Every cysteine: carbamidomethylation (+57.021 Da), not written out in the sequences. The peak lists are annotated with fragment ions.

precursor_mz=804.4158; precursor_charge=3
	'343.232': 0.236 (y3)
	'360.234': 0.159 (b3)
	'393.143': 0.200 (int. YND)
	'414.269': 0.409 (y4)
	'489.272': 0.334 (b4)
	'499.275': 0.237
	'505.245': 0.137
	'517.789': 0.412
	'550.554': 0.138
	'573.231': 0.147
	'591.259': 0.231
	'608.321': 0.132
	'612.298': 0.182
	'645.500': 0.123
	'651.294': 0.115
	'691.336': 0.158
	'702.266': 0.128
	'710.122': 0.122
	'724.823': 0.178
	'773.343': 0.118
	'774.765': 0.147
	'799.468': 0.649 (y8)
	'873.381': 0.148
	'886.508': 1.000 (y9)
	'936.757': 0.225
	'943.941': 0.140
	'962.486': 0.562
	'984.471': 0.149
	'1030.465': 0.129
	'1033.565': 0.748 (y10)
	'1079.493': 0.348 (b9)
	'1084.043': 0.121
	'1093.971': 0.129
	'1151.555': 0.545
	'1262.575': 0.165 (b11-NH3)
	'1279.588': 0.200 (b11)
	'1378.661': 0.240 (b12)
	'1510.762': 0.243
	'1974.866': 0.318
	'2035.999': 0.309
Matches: {"FVIEPTYNDAEVFSTNGLAPVK": "high"}
Intensity explained: 45%
Protein match: WG containing repeat-containing protein (SAMN05444388_101841, A0A1M5HFM2)
Residues: 277-298
Protein's organism: Flavobacterium johnsoniae
Residues the ladder does not order: F1-I3, P5-D9, A10-E11, T15-L18, P20-K22

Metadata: Sample species: Flavobacterium johnsoniae. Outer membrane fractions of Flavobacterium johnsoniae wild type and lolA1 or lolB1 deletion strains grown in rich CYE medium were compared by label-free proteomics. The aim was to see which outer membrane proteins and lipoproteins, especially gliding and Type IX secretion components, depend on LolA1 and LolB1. Cleaved with trypsin. Acquisition instrument: timsTOF Pro.